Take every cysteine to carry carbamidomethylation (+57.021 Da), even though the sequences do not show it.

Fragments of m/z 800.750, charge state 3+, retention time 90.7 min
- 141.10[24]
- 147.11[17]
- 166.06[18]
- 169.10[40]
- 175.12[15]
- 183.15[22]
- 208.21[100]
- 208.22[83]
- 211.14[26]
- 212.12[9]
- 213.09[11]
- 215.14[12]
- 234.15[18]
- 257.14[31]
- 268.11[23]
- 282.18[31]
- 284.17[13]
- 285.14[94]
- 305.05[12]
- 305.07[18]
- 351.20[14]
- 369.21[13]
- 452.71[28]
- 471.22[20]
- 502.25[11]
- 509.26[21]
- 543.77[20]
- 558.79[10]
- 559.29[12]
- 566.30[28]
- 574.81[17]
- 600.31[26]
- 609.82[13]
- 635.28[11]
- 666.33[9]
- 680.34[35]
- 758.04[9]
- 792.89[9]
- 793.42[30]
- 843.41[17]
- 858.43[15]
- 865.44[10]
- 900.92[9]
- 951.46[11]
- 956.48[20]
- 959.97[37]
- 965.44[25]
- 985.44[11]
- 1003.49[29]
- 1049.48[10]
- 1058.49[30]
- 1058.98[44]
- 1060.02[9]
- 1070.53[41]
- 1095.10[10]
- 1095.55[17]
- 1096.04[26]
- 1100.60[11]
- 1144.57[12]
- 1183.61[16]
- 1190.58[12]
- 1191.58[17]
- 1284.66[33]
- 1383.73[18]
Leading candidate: IPALSPGDHEVTINYLNGFQSK (almost certain)
Chemical formula: C108H166N28O34
Calculated mass: 2399.2121 Da
Share of listed intensity explained: 39%
Cleavages seen: 14 of 21
From protein: Leukemia inhibitory factor receptor (Lifr, P42703)
Protein's organism: Mus musculus
Measured neutral mass: 2399.228 Da
Residues the ladder does not order: I1-P2, P6-E10, G18-Q20
Assignments:
- 141.10[24] none
- 147.11[17] y1
- 166.06[18] none
- 169.10[40] none
- 175.12[15] none
- 183.15[22] a2
- 208.21[100] none
- 208.22[83] none
- 211.14[26] b2
- 212.12[9] none
- 213.09[11] none
- 215.14[12] none
- 234.15[18] y2
- 257.14[31] none
- 268.11[23] none
- 282.18[31] b3
- 284.17[13] none
- 285.14[94] none
- 305.05[12] none
- 305.07[18] none
- 351.20[14] none
- 369.21[13] int PALS
- 452.71[28] none
- 471.22[20] none
- 502.25[11] none
- 509.26[21] b10²⁺
- 543.77[20] none
- 558.79[10] b11²⁺
- 559.29[12] b11²⁺ 13C
- 566.30[28] y5
- 574.81[17] none
- 600.31[26] b12-H2O²⁺
- 609.82[13] none
- 635.28[11] int PGDHEV
- 666.33[9] none
- 680.34[35] y6
- 758.04[9] none
- 792.89[9] none
- 793.42[30] y7
- 843.41[17] none
- 858.43[15] none
- 865.44[10] none
- 900.92[9] none
- 951.46[11] y17-NH3²⁺
- 956.48[20] y8
- 959.97[37] y17²⁺
- 965.44[25] none
- 985.44[11] none
- 1003.49[29] y18²⁺
- 1049.48[10] none
- 1058.49[30] none
- 1058.98[44] none
- 1060.02[9] y19²⁺
- 1070.53[41] y9
- 1095.10[10] none
- 1095.55[17] y20²⁺
- 1096.04[26] y20²⁺ 13C
- 1100.60[11] none
- 1144.57[12] none
- 1183.61[16] y10
- 1190.58[12] none
- 1191.58[17] none
- 1284.66[33] y11
- 1383.73[18] y12

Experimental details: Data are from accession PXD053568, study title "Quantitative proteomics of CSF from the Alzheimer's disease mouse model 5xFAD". Sample from Mus musculus. Sample conditions: material: cerebrospinal fluid. Protein digestion was performed with trypsin. Instrument: Q Exactive HF; fragmentation: HCD.